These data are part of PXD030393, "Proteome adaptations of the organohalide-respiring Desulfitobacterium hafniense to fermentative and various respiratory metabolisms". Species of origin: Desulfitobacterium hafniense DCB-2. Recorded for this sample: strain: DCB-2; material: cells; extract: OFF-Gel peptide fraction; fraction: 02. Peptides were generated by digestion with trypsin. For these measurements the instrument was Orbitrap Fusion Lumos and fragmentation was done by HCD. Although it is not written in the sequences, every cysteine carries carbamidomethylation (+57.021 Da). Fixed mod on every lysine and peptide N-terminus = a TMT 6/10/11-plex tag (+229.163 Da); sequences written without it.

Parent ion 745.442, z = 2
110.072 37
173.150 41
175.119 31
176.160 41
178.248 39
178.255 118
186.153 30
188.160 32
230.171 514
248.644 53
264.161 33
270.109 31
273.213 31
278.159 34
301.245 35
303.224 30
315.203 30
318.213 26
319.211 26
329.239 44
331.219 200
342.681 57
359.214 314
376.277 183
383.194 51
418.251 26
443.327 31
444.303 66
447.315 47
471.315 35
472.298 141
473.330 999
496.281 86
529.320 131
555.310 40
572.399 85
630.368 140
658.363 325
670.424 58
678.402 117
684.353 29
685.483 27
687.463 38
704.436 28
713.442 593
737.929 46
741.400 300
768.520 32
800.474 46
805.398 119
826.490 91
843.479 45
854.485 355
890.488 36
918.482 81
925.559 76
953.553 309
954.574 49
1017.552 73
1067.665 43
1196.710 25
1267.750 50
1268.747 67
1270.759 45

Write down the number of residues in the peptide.
Residue count: 9.

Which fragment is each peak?
376.277: y1 +K; 473.330: y2 +P; 572.399: y3 +V; 685.483: y4 +L; 359.214: b1 +E; 472.298: b2 +L; 529.320: b3 +G; 658.363: b4 +E; 805.398: b5 +M[Oxidation]; 918.482: b6 +L; 1017.552: b7 +V; 768.520: y5-CH4SO; 1067.665: y8-CH4SO; 741.400: b5-CH4SO; 854.485: b6-CH4SO; 953.553: b7-CH4SO; 331.219: a1; 444.303: a2; 630.368: a4; 890.488: a6; 713.442: precursor-CH4SO²⁺; 230.171: cleaved tag

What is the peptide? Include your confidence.
ELGEM[Oxidation]LVPK (0.99)